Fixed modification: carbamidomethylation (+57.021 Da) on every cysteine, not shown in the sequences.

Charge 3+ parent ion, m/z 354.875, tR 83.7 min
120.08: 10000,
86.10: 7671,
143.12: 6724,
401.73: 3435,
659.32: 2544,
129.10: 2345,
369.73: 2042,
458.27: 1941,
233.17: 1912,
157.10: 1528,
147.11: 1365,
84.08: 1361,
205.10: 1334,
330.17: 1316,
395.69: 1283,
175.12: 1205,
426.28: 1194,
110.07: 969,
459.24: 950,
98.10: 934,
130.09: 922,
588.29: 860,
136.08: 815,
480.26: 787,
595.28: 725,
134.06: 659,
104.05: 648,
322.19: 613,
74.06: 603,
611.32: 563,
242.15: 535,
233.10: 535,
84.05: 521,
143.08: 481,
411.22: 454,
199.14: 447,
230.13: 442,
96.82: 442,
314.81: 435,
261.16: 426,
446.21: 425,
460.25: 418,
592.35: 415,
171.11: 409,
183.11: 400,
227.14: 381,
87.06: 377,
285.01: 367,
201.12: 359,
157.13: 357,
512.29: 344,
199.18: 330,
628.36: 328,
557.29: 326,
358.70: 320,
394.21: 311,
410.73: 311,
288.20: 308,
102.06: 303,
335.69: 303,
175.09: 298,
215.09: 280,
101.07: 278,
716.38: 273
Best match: FLGVRPM[+15.9949]VK
Assignment confidence: probable
Calculated monoisotopic mass: 1061.6056 Da
Explained intensity: 62%
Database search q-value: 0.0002
Neutral mass: 1061.603 Da
Annotation: 120.08 (Imm-F), 86.10 (Imm-L/I), 143.12 (int LG-CO), 401.73 (y7(2+)), 129.10 (y1-H2O), 369.73 (y7-CH4SO(2+)), 458.27 (y8(2+)), 233.17 (a2), 157.10 (int GV), 147.11 (y1), 84.08 (Imm-K-NH3), 426.28 (y8-CH4SO(2+)), 130.09 (y1-NH3), 104.05 (Imm-M), 74.06 (y1(2+)), 261.16 (b2), 171.11 (int LG)

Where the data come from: Recorded for this sample: organism: Synechococcus; treatment: uninfected. Enzyme used for proteolysis: trypsin. Acquired on Q Exactive with HCD.